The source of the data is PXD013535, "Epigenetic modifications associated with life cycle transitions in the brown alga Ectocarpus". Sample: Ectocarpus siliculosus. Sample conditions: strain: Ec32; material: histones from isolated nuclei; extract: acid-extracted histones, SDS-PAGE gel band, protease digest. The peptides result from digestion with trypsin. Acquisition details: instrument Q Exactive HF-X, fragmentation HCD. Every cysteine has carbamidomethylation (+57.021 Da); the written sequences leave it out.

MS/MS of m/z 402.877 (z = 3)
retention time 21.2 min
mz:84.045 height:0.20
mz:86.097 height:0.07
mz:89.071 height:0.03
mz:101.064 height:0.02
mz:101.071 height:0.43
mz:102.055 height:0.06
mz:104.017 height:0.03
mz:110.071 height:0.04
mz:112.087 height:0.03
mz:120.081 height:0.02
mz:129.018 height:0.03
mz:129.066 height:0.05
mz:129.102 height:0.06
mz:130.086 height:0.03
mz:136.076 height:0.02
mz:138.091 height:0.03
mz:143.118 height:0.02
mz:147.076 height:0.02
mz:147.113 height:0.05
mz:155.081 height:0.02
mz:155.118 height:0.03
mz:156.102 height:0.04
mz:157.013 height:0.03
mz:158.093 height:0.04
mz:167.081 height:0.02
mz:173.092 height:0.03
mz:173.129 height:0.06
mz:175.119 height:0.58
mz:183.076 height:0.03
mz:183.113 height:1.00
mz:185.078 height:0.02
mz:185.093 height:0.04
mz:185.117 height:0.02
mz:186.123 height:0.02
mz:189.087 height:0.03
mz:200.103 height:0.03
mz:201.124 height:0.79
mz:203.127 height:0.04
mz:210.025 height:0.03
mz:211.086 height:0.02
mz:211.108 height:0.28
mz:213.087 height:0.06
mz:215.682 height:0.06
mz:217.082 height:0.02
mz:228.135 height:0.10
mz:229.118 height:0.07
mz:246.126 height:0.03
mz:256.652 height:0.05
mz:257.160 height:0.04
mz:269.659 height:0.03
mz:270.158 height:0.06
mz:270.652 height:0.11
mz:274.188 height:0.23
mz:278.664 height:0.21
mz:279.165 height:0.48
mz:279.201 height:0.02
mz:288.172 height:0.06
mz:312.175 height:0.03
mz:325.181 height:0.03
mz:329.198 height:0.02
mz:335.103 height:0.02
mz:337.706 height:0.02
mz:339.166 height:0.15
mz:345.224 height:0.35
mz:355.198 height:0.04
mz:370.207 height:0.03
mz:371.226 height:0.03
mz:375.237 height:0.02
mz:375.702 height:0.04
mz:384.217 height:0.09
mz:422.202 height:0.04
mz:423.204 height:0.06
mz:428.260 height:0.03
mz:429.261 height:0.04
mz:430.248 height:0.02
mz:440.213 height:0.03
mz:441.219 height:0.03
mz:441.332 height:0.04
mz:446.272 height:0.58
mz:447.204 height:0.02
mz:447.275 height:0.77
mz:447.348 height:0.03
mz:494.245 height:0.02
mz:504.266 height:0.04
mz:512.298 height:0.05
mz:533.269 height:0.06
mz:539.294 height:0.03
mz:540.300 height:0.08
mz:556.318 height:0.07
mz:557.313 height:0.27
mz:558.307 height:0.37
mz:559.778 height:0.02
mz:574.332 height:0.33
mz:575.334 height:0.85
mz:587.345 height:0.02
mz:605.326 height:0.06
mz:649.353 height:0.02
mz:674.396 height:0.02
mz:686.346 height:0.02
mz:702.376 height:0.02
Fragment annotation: 175.119 = y1 +R, 274.188 = y2 +V, 375.237 = y3 +T, 512.298 = y4 +H, 256.652 = y4^2, 649.353 = y5 +H, 325.181 = y5^2, 504.266 = y8^2 +LNM, 200.103 = b2 +AQ, 158.093 = y1-17, 257.160 = y2-17, 559.778 = y9-17^2, 183.076 = b2-17, 339.166 = b6-18^2, 84.045 = imm(Q-17), 86.097 = imm(L/I), 101.071 = imm(Q), 110.071 = imm(H), 112.087 = imm(R-17)
First choice: AQLNMHHTVR
Probability: 0.90
Close rivals: -
Modified residues: none
Formula: C50H83N19O14S
Theoretical neutral mass: 1205.6088 Da
Share of listed intensity explained: 19%
Bonds covered: 6 of 9
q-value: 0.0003
Taxon: Ectocarpus siliculosus
Precursor neutral mass: 1205.609 Da
Order not shown by the fragments: A1-Q2, L3-M5